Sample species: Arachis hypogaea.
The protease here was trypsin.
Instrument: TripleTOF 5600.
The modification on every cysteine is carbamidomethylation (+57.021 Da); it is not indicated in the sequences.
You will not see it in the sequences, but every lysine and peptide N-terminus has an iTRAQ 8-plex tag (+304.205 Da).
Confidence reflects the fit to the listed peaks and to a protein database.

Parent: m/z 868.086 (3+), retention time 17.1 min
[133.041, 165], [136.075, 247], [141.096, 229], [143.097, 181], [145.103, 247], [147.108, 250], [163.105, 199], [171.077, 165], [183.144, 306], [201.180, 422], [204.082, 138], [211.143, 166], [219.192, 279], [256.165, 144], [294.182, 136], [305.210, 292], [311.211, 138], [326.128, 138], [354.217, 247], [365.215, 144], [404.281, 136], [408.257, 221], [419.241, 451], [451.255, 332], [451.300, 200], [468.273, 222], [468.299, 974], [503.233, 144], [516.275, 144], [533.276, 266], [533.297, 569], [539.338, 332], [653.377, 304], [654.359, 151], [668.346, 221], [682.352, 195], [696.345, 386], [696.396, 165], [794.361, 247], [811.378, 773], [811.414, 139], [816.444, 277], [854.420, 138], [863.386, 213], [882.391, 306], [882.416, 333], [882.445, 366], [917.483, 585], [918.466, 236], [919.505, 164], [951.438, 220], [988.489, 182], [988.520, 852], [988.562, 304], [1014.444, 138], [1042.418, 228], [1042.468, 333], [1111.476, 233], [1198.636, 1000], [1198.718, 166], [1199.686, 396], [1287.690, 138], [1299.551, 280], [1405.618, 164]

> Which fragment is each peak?
immonium Y = 136.075 | int(PI) = 211.143 | int(PPV) = 294.182 | y3-NH3 = 354.217 | int(APPV) = 365.215 | y4 = 468.299 | b2-NH3 = 516.275 | b2 = 533.297 | y5 = 539.338 | y6 = 653.377 | b4-NH3 = 794.361 | b4 = 811.378 | y7 = 816.444 | b5 = 882.416 | y8 = 917.483 | y9 = 988.520 | b6 = 1042.468 | b7-H2O = 1111.476 | y11 = 1198.636 | b9-H2O = 1299.551

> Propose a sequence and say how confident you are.
NNYDACSTSSPIATYNAPPVR
How sure: 99%
Competing matches: n/a

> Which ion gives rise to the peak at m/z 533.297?
m/z 533.297 corresponds to b2, i.e. the first 2 residues (NN), charge 1+.